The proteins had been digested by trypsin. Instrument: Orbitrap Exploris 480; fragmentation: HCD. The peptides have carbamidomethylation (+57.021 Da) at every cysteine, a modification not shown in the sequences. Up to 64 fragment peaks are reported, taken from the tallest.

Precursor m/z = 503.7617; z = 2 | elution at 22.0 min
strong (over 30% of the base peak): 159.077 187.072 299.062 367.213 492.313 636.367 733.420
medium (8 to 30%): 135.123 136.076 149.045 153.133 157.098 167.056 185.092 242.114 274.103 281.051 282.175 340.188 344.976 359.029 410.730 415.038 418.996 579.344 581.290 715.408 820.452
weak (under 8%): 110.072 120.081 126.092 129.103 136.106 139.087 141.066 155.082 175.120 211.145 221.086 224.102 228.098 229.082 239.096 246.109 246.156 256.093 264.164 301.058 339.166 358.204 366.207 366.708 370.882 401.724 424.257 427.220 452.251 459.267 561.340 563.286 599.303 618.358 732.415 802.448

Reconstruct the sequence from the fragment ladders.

Precursor m/z 503.7617, charge 2+, neutral mass 1005.509 Da.

The y ions, taken from the C-terminus, build up from water plus a proton (19.018):
y1 153.133: +134.115 = K(+6.02)
y2 282.175: +129.042 = E
y4 492.313: +210.138 = a gap that could be L/I + P
y5 579.344: +87.031 = S
y6 636.367: +57.023 = G
y7 733.420: +97.053 = P
y8 820.452: +87.032 = S
The gap from the last y ion to the whole peptide (MH+) is 186.06, which corresponds to a gap that could be W, or A + D, or E + G

Starting from a proton (1.007), the b series reads from the N-terminus:
b? 187.072: +186.065 = a gap that could be W, or A + D, or E + G
b? 274.103: +87.031 = S

That gives {186.065}SPGS{210.138}EK(+6); these steps do not settle the rest.

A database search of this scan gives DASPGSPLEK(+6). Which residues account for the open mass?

- DA: calculated 186.064, observed 186.065
- PL: calculated 210.137, observed 210.138
Total: 1005.507 Da calculated, 1005.509 Da from the precursor.

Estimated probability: 0.99
Fragment ions: y1-H2O+ = 135.123, y1-NH3+ = 136.106, y1+ = 153.133, int. PG = 155.082, int. SP-CO = 157.098, a2+ = 159.077, int. SP = 185.092, b2+ = 187.072, int. PL = 211.145, int. SPG-H2O = 224.102, int. SPG = 242.114, a3+ = 246.109, b3-H2O+ = 256.093, y2-H2O+ = 264.164, b3+ = 274.103, y2+ = 282.175, int. PGSP = 339.166, int. PLE = 340.188, y7-H2O++ = 358.204, y7++ = 367.213, y8-H2O++ = 401.724, y8++ = 410.730, int. SPLE = 427.220, int. PGSPL = 452.251, y4+ = 492.313, y5-H2O+ = 561.340, y5+ = 579.344, int. PGSPLE = 581.290, y6-H2O+ = 618.358, y6+ = 636.367, y7-H2O+ = 715.408, y7+ = 733.420, y8-H2O+ = 802.448, y8+ = 820.452